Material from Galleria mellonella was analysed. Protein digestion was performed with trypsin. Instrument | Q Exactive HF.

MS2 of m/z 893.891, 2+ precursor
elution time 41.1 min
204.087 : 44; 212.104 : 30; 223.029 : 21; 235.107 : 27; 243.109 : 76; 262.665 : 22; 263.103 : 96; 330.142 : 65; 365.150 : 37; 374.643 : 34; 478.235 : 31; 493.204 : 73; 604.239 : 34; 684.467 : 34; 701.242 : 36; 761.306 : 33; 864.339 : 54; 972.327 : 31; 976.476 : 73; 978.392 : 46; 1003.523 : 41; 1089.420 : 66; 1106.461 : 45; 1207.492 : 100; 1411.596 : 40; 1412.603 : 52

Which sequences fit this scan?
FDIGFTQNENQYSSH
ID confidence: 99%

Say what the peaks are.
235.11 [a(2)+]; 243.11 [y(2)+]; 263.10 [b(2)+]; 330.14 [y(3)+]; 493.20 [y(4)+]; 604.24 [y(5)-NH3+]; 864.34 [y(7)+]; 978.39 [y(8)+]; 1089.42 [y(9)-NH3+]; 1106.46 [y(9)+]; 1207.49 [y(10)+]; 1411.60 [y(12)+]; 1412.60 [y(12)+ isotope]

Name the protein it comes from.
Apolipophorin isoform X1 (LOC113521068, A0A6J1X726), residues 1380 to 1394.

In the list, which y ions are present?
y2, y3, y4, y7, y8, y9, y10 and y12.

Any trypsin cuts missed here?
It has none.

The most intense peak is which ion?
The annotation at m/z 1207.492 is y(10)+, which stands for the last 10 residues (TQNENQYSSH), charge 1+.